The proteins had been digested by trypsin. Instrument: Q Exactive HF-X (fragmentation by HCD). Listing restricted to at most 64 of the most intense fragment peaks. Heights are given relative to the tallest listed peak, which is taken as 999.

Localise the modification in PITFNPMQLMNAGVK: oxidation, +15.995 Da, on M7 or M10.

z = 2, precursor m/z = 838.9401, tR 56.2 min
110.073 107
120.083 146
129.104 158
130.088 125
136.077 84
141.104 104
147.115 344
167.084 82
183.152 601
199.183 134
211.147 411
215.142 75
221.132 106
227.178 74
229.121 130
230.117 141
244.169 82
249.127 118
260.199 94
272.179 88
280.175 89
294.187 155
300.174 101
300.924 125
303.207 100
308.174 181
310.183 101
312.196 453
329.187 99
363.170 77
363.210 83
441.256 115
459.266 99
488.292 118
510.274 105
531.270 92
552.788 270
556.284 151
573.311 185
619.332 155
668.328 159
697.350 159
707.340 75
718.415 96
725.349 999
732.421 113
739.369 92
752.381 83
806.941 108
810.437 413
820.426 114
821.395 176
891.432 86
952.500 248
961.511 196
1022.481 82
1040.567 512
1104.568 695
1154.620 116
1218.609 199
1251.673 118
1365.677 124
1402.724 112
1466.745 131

y6 at 619.332 and y7 at 732.421 will fit M7 but will not fit M10. The answer is M7, corresponding to PITFNPM[+15.9949]QLMNAGVK.

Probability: 98%
Marked peaks:
120.083  imm(F)
129.104  y1-H2O
130.088  y1-NH3
147.115  y1
183.152  a2
211.147  b2
215.142  internal IT
221.132  internal TF-CO
249.127  internal TF
294.187  b3-H2O
303.207  y3
312.196  b3
363.170  internal TFN
441.256  b4-H2O
459.266  b4
488.292  y5
552.788  y10++
556.284  b5-NH3
573.311  b5
619.332  y6
732.421  y7
806.941  prec-CH4SO++
1040.567  y10-CH4SO
1104.568  y10
1154.620  y11-CH4SO
1218.609  y11
1365.677  y12
1402.724  y13-CH4SO
1466.745  y13